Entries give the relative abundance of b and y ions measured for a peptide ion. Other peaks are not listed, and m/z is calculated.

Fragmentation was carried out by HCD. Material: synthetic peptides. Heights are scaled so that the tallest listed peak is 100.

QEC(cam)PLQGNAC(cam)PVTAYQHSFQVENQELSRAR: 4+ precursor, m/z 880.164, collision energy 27
1. m/z = 175.12, i = 3, ann = y1
2. m/z = 258.11, i = 14, ann = b2
3. m/z = 418.14, i = 26, ann = b3
4. m/z = 487.26, i = 3, ann = y8²⁺
5. m/z = 515.19, i = 2, ann = b4
6. m/z = 567.62, i = 2, ann = y14³⁺
7. m/z = 628.28, i = 6, ann = b5
8. m/z = 664.66, i = 2, ann = y16³⁺
9. m/z = 688.34, i = 2, ann = y17³⁺
10. m/z = 722.02, i = 7, ann = y18³⁺
11. m/z = 738.88, i = 3, ann = y12²⁺
12. m/z = 755.05, i = 2, ann = y19³⁺
13. m/z = 756.33, i = 9, ann = b6
14. m/z = 782.40, i = 9, ann = y13²⁺
15. m/z = 787.40, i = 43, ann = y20³⁺
16. m/z = 813.36, i = 2, ann = b7
17. m/z = 840.74, i = 12, ann = y21³⁺
18. m/z = 850.93, i = 16, ann = y14²⁺
19. m/z = 864.42, i = 5, ann = y22³⁺
20. m/z = 902.43, i = 3, ann = y23³⁺
21. m/z = 914.96, i = 11, ann = y15²⁺
22. m/z = 921.44, i = 26, ann = y24³⁺
23. m/z = 927.40, i = 3, ann = b8
24. m/z = 964.13, i = 9, ann = y25³⁺
25. m/z = 996.49, i = 20, ann = y16²⁺
26. m/z = 998.44, i = 5, ann = b9
27. m/z = 1001.82, i = 4, ann = y26³⁺
28. m/z = 1032.01, i = 20, ann = y17²⁺
29. m/z = 1034.17, i = 34, ann = y27³⁺
30. m/z = 1082.53, i = 42, ann = y18²⁺
31. m/z = 1087.52, i = 9, ann = y28³⁺
32. m/z = 1132.06, i = 6, ann = y19²⁺
33. m/z = 1158.47, i = 4, ann = b10
34. m/z = 1180.59, i = 100, ann = y20²⁺
35. m/z = 1260.61, i = 15, ann = y21²⁺
36. m/z = 1296.12, i = 7, ann = y22²⁺
37. m/z = 1353.15, i = 2, ann = y23²⁺
38. m/z = 1381.66, i = 7, ann = y24²⁺
39. m/z = 1445.69, i = 2, ann = y25²⁺

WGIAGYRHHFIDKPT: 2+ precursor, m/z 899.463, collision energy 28
1. m/z = 217.12, i = 24, ann = y2
2. m/z = 244.11, i = 6, ann = b2
3. m/z = 345.21, i = 21, ann = y3
4. m/z = 460.24, i = 6, ann = y4
5. m/z = 539.77, i = 6, ann = b9²⁺
6. m/z = 613.30, i = 18, ann = b10²⁺
7. m/z = 669.85, i = 18, ann = b11²⁺
8. m/z = 727.36, i = 36, ann = b12²⁺
9. m/z = 791.41, i = 100, ann = b13²⁺
10. m/z = 804.42, i = 6, ann = b7
11. m/z = 839.93, i = 9, ann = b14²⁺
12. m/z = 941.47, i = 6, ann = b8
13. m/z = 1078.53, i = 12, ann = b9
14. m/z = 1225.60, i = 9, ann = b10
15. m/z = 1338.69, i = 9, ann = b11
16. m/z = 1453.71, i = 18, ann = b12
17. m/z = 1581.81, i = 9, ann = b13

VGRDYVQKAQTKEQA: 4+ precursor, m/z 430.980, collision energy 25
1. m/z = 214.62, i = 4, ann = b4²⁺
2. m/z = 218.11, i = 1, ann = y2
3. m/z = 296.15, i = 2, ann = b5²⁺
4. m/z = 345.68, i = 2, ann = b6²⁺
5. m/z = 428.23, i = 5, ann = b4
6. m/z = 452.25, i = 4, ann = y8²⁺
7. m/z = 475.25, i = 2, ann = y4
8. m/z = 501.94, i = 2, ann = b13³⁺
9. m/z = 509.28, i = 1, ann = b9²⁺
10. m/z = 516.28, i = 17, ann = y9²⁺
11. m/z = 522.27, i = 3, ann = y13³⁺
12. m/z = 541.28, i = 100, ann = y14³⁺
13. m/z = 544.62, i = 2, ann = b14³⁺
14. m/z = 565.81, i = 5, ann = y10²⁺
15. m/z = 573.31, i = 1, ann = b10²⁺
16. m/z = 576.30, i = 4, ann = y5
17. m/z = 591.29, i = 21, ann = b5
18. m/z = 623.83, i = 2, ann = b11²⁺
19. m/z = 647.34, i = 2, ann = y11²⁺
20. m/z = 690.36, i = 3, ann = b6
21. m/z = 704.36, i = 2, ann = y6
22. m/z = 775.39, i = 4, ann = y7
23. m/z = 818.42, i = 1, ann = b7

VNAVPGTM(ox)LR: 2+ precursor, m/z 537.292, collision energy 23
1. m/z = 214.12, i = 8, ann = b2
2. m/z = 285.16, i = 42, ann = b3
3. m/z = 345.68, i = 6, ann = y6²⁺
4. m/z = 384.22, i = 24, ann = b4
5. m/z = 395.22, i = 2, ann = y7²⁺
6. m/z = 593.31, i = 1, ann = y5
7. m/z = 690.36, i = 100, ann = y6
8. m/z = 789.43, i = 5, ann = y7
9. m/z = 860.47, i = 7, ann = y8

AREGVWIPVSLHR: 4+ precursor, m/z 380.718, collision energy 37
1. m/z = 175.12, i = 36, ann = y1
2. m/z = 228.15, i = 7, ann = b2
3. m/z = 236.81, i = 2, ann = y6³⁺
4. m/z = 256.65, i = 2, ann = y4²⁺
5. m/z = 306.18, i = 2, ann = y5²⁺
6. m/z = 312.18, i = 12, ann = y2
7. m/z = 350.18, i = 3, ann = b6²⁺
8. m/z = 354.71, i = 14, ann = y6²⁺
9. m/z = 357.19, i = 5, ann = b3
10. m/z = 414.21, i = 24, ann = b4
11. m/z = 425.26, i = 8, ann = y3
12. m/z = 512.29, i = 100, ann = y4
13. m/z = 513.28, i = 51, ann = b5
14. m/z = 611.36, i = 41, ann = y5
15. m/z = 673.37, i = 4, ann = b12²⁺
16. m/z = 699.36, i = 29, ann = b6
17. m/z = 708.42, i = 20, ann = y6

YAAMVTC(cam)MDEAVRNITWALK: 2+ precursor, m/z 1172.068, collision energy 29
1. m/z = 147.11, i = 33, ann = y1
2. m/z = 235.11, i = 22, ann = b2
3. m/z = 260.20, i = 56, ann = y2
4. m/z = 306.14, i = 100, ann = b3
5. m/z = 331.23, i = 56, ann = y3
6. m/z = 437.19, i = 44, ann = b4
7. m/z = 517.31, i = 22, ann = y4
8. m/z = 536.25, i = 22, ann = b5
9. m/z = 618.36, i = 33, ann = y5
10. m/z = 863.39, i = 22, ann = b15²⁺
11. m/z = 904.45, i = 44, ann = y15²⁺
12. m/z = 913.92, i = 44, ann = b16²⁺
13. m/z = 953.98, i = 33, ann = y16²⁺
14. m/z = 1019.50, i = 33, ann = y17²⁺
15. m/z = 1042.47, i = 44, ann = b18²⁺
16. m/z = 1055.02, i = 44, ann = y18²⁺
17. m/z = 1300.74, i = 44, ann = y11
18. m/z = 1415.76, i = 33, ann = y12
19. m/z = 1546.80, i = 44, ann = y13
20. m/z = 1706.84, i = 33, ann = y14
21. m/z = 1725.78, i = 33, ann = b15
22. m/z = 1807.88, i = 67, ann = y15
23. m/z = 1826.82, i = 33, ann = b16

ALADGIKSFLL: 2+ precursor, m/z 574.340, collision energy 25
1. m/z = 132.10, i = 41, ann = y1
2. m/z = 185.13, i = 70, ann = b2
3. m/z = 245.19, i = 21, ann = y2
4. m/z = 256.17, i = 18, ann = b3
5. m/z = 371.19, i = 11, ann = b4
6. m/z = 428.21, i = 5, ann = b5
7. m/z = 452.25, i = 4, ann = b9²⁺
8. m/z = 482.28, i = 4, ann = y9²⁺
9. m/z = 508.79, i = 8, ann = b10²⁺
10. m/z = 538.82, i = 4, ann = y10²⁺
11. m/z = 541.30, i = 18, ann = b6
12. m/z = 607.38, i = 20, ann = y5
13. m/z = 669.39, i = 2, ann = b7
14. m/z = 720.47, i = 5, ann = y6
15. m/z = 756.43, i = 3, ann = b8
16. m/z = 777.49, i = 24, ann = y7
17. m/z = 892.51, i = 45, ann = y8
18. m/z = 903.49, i = 58, ann = b9
19. m/z = 963.55, i = 100, ann = y9
20. m/z = 1016.58, i = 53, ann = b10

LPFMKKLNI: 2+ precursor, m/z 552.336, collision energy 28
1. m/z = 132.10, i = 2, ann = y1
2. m/z = 211.14, i = 7, ann = b2
3. m/z = 246.14, i = 3, ann = y2
4. m/z = 358.21, i = 2, ann = b3
5. m/z = 447.27, i = 9, ann = y7²⁺
6. m/z = 486.79, i = 8, ann = b8²⁺
7. m/z = 495.79, i = 100, ann = y8²⁺
8. m/z = 615.42, i = 4, ann = y5
9. m/z = 617.35, i = 1, ann = b5
10. m/z = 745.44, i = 3, ann = b6
11. m/z = 746.46, i = 10, ann = y6
12. m/z = 858.53, i = 3, ann = b7
13. m/z = 893.53, i = 16, ann = y7
14. m/z = 990.58, i = 7, ann = y8

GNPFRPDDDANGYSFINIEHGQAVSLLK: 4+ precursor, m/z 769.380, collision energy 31
1. m/z = 147.11, i = 25, ann = y1
2. m/z = 172.07, i = 50, ann = b2
3. m/z = 260.20, i = 25, ann = y2
4. m/z = 460.31, i = 25, ann = y4
5. m/z = 476.78, i = 25, ann = y9²⁺
6. m/z = 543.24, i = 25, ann = b10²⁺
7. m/z = 654.87, i = 50, ann = y12²⁺
8. m/z = 711.41, i = 50, ann = y13²⁺
9. m/z = 784.94, i = 38, ann = y14²⁺
10. m/z = 815.50, i = 38, ann = y8
11. m/z = 828.46, i = 100, ann = y15²⁺
12. m/z = 938.50, i = 25, ann = y17²⁺
13. m/z = 952.56, i = 38, ann = y9
14. m/z = 968.48, i = 12, ann = y26³⁺
15. m/z = 1014.43, i = 25, ann = b9
16. m/z = 1081.60, i = 25, ann = y10
17. m/z = 1085.46, i = 38, ann = b10
18. m/z = 1256.53, i = 12, ann = b12
19. m/z = 1308.73, i = 25, ann = y12

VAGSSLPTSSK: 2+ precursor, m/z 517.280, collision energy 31
1. m/z = 147.11, i = 29, ann = y1
2. m/z = 171.11, i = 54, ann = b2
3. m/z = 228.13, i = 13, ann = b3
4. m/z = 234.14, i = 3, ann = y2
5. m/z = 315.17, i = 4, ann = b4
6. m/z = 321.18, i = 4, ann = y3
7. m/z = 519.28, i = 56, ann = y5
8. m/z = 632.36, i = 10, ann = y6
9. m/z = 719.39, i = 15, ann = y7
10. m/z = 806.43, i = 16, ann = y8
11. m/z = 863.45, i = 100, ann = y9
12. m/z = 934.48, i = 46, ann = y10

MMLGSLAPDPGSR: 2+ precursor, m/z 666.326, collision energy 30
1. m/z = 175.12, i = 1, ann = y1
2. m/z = 263.09, i = 27, ann = b2
3. m/z = 314.66, i = 1, ann = y6²⁺
4. m/z = 376.17, i = 5, ann = b3
5. m/z = 416.23, i = 100, ann = y4
6. m/z = 433.19, i = 2, ann = b4
7. m/z = 520.23, i = 2, ann = b5
8. m/z = 531.25, i = 2, ann = y5
9. m/z = 628.30, i = 38, ann = y6
10. m/z = 633.31, i = 1, ann = b6
11. m/z = 699.34, i = 29, ann = y7
12. m/z = 704.35, i = 1, ann = b7
13. m/z = 812.43, i = 13, ann = y8
14. m/z = 899.46, i = 9, ann = y9
15. m/z = 956.48, i = 32, ann = y10
16. m/z = 1069.56, i = 17, ann = y11
17. m/z = 1200.60, i = 1, ann = y12

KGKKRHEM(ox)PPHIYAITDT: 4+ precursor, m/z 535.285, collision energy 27
1. m/z = 120.07, i = 30, ann = y1
2. m/z = 235.09, i = 13, ann = y2
3. m/z = 336.14, i = 2, ann = y3
4. m/z = 448.24, i = 13, ann = b11³⁺
5. m/z = 485.94, i = 17, ann = b12³⁺
6. m/z = 506.28, i = 2, ann = b8²⁺
7. m/z = 540.29, i = 36, ann = b13³⁺
8. m/z = 563.97, i = 100, ann = b14³⁺
9. m/z = 601.67, i = 14, ann = b15³⁺
10. m/z = 603.33, i = 1, ann = b10²⁺
11. m/z = 635.35, i = 15, ann = b16³⁺
12. m/z = 671.86, i = 23, ann = b11²⁺
13. m/z = 673.69, i = 29, ann = b17³⁺
14. m/z = 728.40, i = 9, ann = b12²⁺
15. m/z = 809.94, i = 4, ann = b13²⁺
16. m/z = 845.45, i = 13, ann = b14²⁺
17. m/z = 902.00, i = 4, ann = b15²⁺

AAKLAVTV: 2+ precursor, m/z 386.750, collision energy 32
1. m/z = 118.09, i = 100, ann = y1
2. m/z = 143.08, i = 13, ann = b2
3. m/z = 219.13, i = 97, ann = y2
4. m/z = 271.18, i = 14, ann = b3
5. m/z = 318.20, i = 1, ann = y3
6. m/z = 328.21, i = 4, ann = b7²⁺
7. m/z = 384.26, i = 33, ann = b4
8. m/z = 389.24, i = 1, ann = y4
9. m/z = 455.30, i = 67, ann = b5
10. m/z = 554.37, i = 61, ann = b6
11. m/z = 630.42, i = 10, ann = y6
12. m/z = 655.41, i = 13, ann = b7
13. m/z = 701.46, i = 2, ann = y7

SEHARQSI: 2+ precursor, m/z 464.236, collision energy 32
1. m/z = 110.07, i = 44, ann = imm. H
2. m/z = 132.10, i = 9, ann = y1
3. m/z = 217.08, i = 10, ann = b2
4. m/z = 219.13, i = 6, ann = y2
5. m/z = 291.14, i = 6, ann = b5²⁺
6. m/z = 347.19, i = 8, ann = y3
7. m/z = 354.14, i = 17, ann = b3
8. m/z = 355.17, i = 12, ann = b6²⁺
9. m/z = 356.20, i = 100, ann = y6²⁺
10. m/z = 398.69, i = 12, ann = b7²⁺
11. m/z = 420.72, i = 5, ann = y7²⁺
12. m/z = 425.18, i = 4, ann = b4
13. m/z = 503.29, i = 17, ann = y4
14. m/z = 574.33, i = 78, ann = y5
15. m/z = 581.28, i = 7, ann = b5
16. m/z = 709.34, i = 4, ann = b6
17. m/z = 711.39, i = 54, ann = y6
18. m/z = 796.37, i = 3, ann = b7
19. m/z = 840.43, i = 2, ann = y7